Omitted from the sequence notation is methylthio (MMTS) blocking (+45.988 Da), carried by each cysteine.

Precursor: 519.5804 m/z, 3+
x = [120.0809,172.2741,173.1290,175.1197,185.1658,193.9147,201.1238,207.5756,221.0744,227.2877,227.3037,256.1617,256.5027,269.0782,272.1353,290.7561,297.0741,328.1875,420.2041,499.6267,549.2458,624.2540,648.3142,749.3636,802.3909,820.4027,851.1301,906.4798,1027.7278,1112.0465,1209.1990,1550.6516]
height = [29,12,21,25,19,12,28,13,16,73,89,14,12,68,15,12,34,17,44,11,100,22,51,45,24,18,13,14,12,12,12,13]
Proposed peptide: CFVLDIATVEMNR
Match confidence: 99%
Alternatives: -
PTMs: only the fixed ones | Chemical formula: C66H109N17O20S3 | Theoretical neutral mass: 1555.7197 Da | Matched intensity: 60% | Cleavages seen: 8 of 12 | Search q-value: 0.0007 | Measured neutral mass: 1555.719 Da | Order not fixed by the main ion series: C1-F2, V3-D5, M11-N12
Ions assigned:
immonium F 120.0809
int TV-CO 173.1290
y(1) 175.1197
int TV 201.1238
a(2) 269.0782
y(2)-NH3 272.1353
b(2) 297.0741
int VLD 328.1875
y(3) 420.2041
y(4) 549.2458
b(5) 624.2540
y(5) 648.3142
y(6) 749.3636
y(7)-H2O 802.3909
y(7) 820.4027

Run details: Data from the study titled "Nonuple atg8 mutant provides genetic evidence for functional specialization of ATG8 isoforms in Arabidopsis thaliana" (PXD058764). The sample is from Arabidopsis thaliana. Experimental condition: strain: Col-0; material: seedlings, 7-day-old; extract: streptavidin pull-down of biotinylated proteins, on-bead trypsin digest. For digestion, trypsin was used. Acquired on Orbitrap Exploris 480 with HCD.